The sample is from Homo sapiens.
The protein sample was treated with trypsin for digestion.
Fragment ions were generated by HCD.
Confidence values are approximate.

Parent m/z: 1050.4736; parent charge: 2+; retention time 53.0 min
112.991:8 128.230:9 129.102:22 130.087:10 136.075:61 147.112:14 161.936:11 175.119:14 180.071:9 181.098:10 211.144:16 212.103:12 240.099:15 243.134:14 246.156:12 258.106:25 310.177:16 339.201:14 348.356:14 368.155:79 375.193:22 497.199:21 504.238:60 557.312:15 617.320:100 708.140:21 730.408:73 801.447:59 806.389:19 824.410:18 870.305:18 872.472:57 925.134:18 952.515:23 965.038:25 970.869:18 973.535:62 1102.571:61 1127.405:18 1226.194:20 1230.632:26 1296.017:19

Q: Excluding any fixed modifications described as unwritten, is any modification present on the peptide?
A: Yes, cyclisation to pyroglutamate on the N-terminus.

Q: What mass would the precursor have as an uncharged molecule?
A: With 1.00728 as the proton mass, (m/z − 1.00728) × 2 = 2098.933 Da.

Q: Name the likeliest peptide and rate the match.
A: (pyro)-QQQEEDEQETAALLEEAR
Match confidence: confident

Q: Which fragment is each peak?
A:
m/z 617.320: y5
m/z 368.155: b3
m/z 730.408: y6
m/z 973.535: y9
m/z 1102.571: y10
m/z 504.238: y4
m/z 801.447: y7
m/z 872.472: y8
m/z 1230.632: y11
m/z 258.106: int QE
m/z 375.193: y3
m/z 497.199: b4
m/z 870.305: b7
m/z 1127.405: b9
m/z 240.099: b2
m/z 243.134: int LE
m/z 175.119: y1
m/z 246.156: y2
m/z 212.103: a2

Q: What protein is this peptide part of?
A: Splicing factor YJU2 (YJU2, Q9BW85), residues 186 to 203.

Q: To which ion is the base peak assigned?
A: For m/z 617.320, the assignment is y5: the last 5 residues (LEEAR), charge 1+.

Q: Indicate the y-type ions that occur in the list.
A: y1, y2, y3, y4, y5, y6, y7, y8, y9, y10 and y11.

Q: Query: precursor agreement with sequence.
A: With a calculated m/z of 1050.4718, the error comes to +1.7 ppm.